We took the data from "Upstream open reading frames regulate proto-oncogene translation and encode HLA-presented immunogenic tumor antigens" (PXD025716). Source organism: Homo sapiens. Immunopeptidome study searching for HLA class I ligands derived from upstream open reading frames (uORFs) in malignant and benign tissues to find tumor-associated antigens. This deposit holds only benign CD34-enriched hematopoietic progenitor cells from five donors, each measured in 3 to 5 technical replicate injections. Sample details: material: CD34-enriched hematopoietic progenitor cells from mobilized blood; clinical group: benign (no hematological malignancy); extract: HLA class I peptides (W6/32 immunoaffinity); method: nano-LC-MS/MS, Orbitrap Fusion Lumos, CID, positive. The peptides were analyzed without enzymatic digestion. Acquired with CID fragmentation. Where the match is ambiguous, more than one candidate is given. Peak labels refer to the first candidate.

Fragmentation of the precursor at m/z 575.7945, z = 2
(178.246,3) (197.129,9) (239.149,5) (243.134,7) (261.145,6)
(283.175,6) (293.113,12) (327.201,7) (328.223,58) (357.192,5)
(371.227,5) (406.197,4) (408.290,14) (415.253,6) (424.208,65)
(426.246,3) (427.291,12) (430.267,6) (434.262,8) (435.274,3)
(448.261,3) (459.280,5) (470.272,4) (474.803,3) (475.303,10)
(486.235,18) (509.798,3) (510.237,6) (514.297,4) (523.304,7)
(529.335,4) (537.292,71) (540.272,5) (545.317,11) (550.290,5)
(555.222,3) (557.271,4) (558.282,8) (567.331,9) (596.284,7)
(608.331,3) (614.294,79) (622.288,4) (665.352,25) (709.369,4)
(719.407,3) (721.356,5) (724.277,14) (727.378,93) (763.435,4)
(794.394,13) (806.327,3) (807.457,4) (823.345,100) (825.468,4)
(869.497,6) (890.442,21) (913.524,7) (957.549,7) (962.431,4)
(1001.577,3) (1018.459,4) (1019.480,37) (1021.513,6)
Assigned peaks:
| m/z | ion |
|---|---|
| 243.134 | y2-H2O |
| 261.145 | y2 |
| 293.113 | int(YE) |
| 357.192 | b3 |
| 406.197 | y3-H2O |
| 424.208 | y3 |
| 486.235 | b4 |
| 537.292 | y4 |
| 596.284 | b6-H2O |
| 608.331 | y5 |
| 614.294 | b6 |
| 665.352 | y6 |
| 709.369 | b7-H2O |
| 727.378 | b7 |
| 794.394 | y7 |
| 890.442 | b8 |
| 1019.480 | b9 |
Top hit: GLWEGALYEI - 0.99
Theoretical neutral mass: 1149.5706 Da; Mass error: +3.3 ppm; Explained intensity: 53%; Cleavages seen: 7 of 9; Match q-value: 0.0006; Source protein: Transmembrane channel-like protein 8 (TMC8, Q8IU68); Location: 89-98; Organism: Homo sapiens
Likely interfering peptide: YMDQWVPVI, charge 2, m/z 575.78; its peaks: y3 328.223, y4 427.291, b5 724.277, b6 823.345